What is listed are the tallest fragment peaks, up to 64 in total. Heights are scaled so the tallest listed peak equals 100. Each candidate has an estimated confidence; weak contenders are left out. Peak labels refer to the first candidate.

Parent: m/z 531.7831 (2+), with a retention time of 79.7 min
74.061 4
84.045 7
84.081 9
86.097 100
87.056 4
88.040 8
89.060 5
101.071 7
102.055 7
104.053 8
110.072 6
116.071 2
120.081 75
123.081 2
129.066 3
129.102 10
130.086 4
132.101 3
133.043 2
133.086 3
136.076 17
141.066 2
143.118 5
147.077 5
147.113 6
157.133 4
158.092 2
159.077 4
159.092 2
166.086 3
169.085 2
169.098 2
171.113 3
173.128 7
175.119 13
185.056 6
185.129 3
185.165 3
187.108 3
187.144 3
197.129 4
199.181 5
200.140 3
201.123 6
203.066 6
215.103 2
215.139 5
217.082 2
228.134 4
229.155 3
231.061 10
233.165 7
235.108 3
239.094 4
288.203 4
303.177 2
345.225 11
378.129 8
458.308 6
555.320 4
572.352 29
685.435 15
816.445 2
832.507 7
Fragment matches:
86.097 → imm. L/I
87.056 → imm. N
88.040 → a1+
120.081 → imm. F
143.118 → internal-IG-CO
158.092 → y1-NH3+
171.113 → internal-IG
175.119 → y1+
200.140 → internal-IN-CO
203.066 → a2+
228.134 → internal-IN
231.061 → b2+
288.203 → y2+
345.225 → y3+
378.129 → b3+
458.308 → y4+
555.320 → y5-NH3+
572.352 → y5+
685.435 → y6+
832.507 → y7+
Putative IDs:
* DDFINIGLR: high
Calculated mass: 1061.5506 Da | Backbone bonds with an ion: 7 of 8 | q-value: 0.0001 | From protein: Serine/threonine-protein phosphatase 2A activator (GL50803_0010612, A8BP59) | Residues: 165-173 | Observed mass: 1061.552 Da | Residues the ladder does not order: none

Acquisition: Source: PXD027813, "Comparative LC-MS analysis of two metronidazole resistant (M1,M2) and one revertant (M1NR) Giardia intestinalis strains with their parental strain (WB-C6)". organism=Giardia lamblia ATCC 50803. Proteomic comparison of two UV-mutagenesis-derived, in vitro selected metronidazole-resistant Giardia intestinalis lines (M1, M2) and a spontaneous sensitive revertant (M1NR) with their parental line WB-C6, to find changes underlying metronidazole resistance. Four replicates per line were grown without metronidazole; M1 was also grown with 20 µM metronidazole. Sample conditions: material: trophozoite cells; medium: TYI-S-33; strain: WB-C6; genotype: parental, metronidazole sensitive. Digestion: trypsin. Instrument: Q Exactive Plus (fragmentation by HCD).